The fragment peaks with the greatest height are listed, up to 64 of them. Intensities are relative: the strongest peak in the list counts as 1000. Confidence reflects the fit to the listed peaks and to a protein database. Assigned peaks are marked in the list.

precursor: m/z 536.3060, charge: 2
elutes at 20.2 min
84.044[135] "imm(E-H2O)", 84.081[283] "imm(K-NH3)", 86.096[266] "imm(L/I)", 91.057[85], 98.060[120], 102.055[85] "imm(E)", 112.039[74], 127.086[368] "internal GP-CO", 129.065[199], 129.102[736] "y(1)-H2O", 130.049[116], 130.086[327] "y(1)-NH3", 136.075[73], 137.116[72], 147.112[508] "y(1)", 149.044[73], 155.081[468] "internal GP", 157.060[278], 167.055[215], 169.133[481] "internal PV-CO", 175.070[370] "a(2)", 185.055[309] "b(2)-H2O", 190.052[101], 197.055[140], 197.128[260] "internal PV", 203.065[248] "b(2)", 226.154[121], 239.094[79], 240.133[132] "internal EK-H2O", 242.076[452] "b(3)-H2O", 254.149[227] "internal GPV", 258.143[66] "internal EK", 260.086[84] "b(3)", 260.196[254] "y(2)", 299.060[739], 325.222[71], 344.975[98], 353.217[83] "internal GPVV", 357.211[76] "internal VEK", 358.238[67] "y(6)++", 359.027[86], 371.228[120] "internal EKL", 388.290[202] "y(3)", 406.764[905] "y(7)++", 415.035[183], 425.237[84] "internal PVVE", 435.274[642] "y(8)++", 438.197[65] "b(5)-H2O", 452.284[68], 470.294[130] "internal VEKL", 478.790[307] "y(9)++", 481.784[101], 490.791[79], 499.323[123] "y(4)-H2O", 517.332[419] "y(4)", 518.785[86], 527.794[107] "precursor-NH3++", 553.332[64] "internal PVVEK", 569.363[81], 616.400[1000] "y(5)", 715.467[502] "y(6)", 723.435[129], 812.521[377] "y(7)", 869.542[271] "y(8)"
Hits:
#1 N(+0.98)SGPVVEKLK, near certain
PTMs: deamidation on N1; Formula: C47H82N12O16; Explained intensity: 77%; Measured neutral mass: 1070.597 Da

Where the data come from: Organism of origin: Homo sapiens. Sample conditions: strain: MDA-MB-231; material: conditioned medium (secretome); method: SILAC, Q Exactive. The sample was digested using trypsin. The peptide ions were fragmented by HCD.